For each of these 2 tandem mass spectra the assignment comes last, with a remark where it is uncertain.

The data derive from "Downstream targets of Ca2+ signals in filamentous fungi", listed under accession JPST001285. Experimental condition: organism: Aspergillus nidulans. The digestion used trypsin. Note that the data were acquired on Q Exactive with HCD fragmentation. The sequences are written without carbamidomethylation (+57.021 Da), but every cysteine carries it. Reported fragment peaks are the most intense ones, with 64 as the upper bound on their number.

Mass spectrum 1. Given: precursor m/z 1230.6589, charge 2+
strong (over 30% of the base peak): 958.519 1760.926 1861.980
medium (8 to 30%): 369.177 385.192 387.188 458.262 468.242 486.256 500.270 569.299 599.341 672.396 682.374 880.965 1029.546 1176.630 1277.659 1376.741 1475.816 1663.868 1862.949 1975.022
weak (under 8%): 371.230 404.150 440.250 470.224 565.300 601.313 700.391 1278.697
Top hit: VETGVITPGMVVTFAPANVTTEVK
Conf.: highly likely, 90%
Bonds covered: 11 of 23 | Order not fixed by the main ion series: V1-G4, G9-M10, P16-K24
Assigned peaks:
mz,ion
369.177,b4-H2O
371.230,int(TGVI)
385.192,int(PGMV)
387.188,b4
458.262,y4-H2O
468.242,b5-H2O
486.256,b5
599.341,b6
672.396,a7
682.374,b7-H2O
700.391,b7
880.965,y17++
958.519,y9
1029.546,y10
1176.630,y11
1277.659,y12
1376.741,y13
1475.816,y14
1663.868,y16
1760.926,y17
1861.980,y18

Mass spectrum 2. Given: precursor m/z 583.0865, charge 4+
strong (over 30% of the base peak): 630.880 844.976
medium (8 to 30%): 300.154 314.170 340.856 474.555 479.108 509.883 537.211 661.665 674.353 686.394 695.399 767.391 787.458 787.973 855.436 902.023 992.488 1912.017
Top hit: TLLEAIDAIEPPVRPSNKPLR
Conf.: about even, 60%
Assigned peaks:
mz,ion
300.154,int(AID)
314.170,int(LEA)
630.880,y11++
686.394,y12-H2O++
695.399,y12++
787.458,y14++
844.976,y15++